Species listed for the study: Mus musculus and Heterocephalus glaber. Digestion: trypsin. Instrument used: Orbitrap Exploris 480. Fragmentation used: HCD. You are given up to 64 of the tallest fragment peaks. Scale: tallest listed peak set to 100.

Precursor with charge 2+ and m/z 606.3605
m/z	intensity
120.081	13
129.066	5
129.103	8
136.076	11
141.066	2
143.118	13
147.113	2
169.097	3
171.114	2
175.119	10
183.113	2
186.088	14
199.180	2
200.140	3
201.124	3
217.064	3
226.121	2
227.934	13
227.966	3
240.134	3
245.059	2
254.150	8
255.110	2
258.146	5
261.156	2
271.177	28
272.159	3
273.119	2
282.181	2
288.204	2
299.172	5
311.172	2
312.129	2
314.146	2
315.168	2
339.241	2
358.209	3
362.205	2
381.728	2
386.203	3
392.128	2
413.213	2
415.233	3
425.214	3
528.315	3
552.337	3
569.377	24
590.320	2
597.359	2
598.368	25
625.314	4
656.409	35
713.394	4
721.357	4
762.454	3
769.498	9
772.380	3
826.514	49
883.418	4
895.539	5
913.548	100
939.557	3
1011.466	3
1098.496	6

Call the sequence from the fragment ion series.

In neutral form, the 2+ precursor at m/z 606.3605 has a mass of 1210.706 Da.

y ladder, read from the C-terminal end, beginning with water plus a proton (19.018):
y1 175.119: +156.101 = R
y2 288.204: +113.085 = L/I
y 569.377: +281.173 = a gap (residues unknown)
y 656.409: +87.032 = S
y 769.498: +113.089 = L/I
y 826.514: +57.016 = G
y 913.548: +87.034 = S
Remaining mass between the last y ion and MH+: 298.17 = a gap (residues unknown)

b series, N-terminal end first, starting from the mass of a proton (1.007):
b 129.066: +128.059 = perhaps Q, or A + G (order unknown)
b 186.088: +57.022 = G
b 299.172: +113.084 = L/I
b 386.203: +87.031 = S

What the steps support is <gap 128.059>GLSGLS<gap 281.173>LR; they leave the rest open. L stands for leucine or isoleucine, which have the same mass.

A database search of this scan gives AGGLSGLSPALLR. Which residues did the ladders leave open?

128.059 = AG (calculated 128.059)
281.173 = PAL (calculated 281.174)
Whole peptide: calculated 1210.703 Da, measured 1210.706.

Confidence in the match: very strong
Fragment annotation:
b(2)	129.07
internal GL-CO	143.12
internal PA	169.10
internal GL	171.11
y(1)	175.12
internal LS-H2O	183.11
b(3)	186.09
internal LS	201.12
internal GLS-H2O	240.13
internal GLS	258.15
y(2)-NH3	271.18
internal PAL	282.18
y(2)	288.20
b(4)	299.17
internal GGLS	315.17
a(5)	358.21
b(5)	386.20
b(6)-H2O	425.21
y(5)	569.38
precursor-H2O^2	597.36
y(6)	656.41
y(7)	769.50
y(8)	826.51
y(9)-H2O	895.54
y(9)	913.55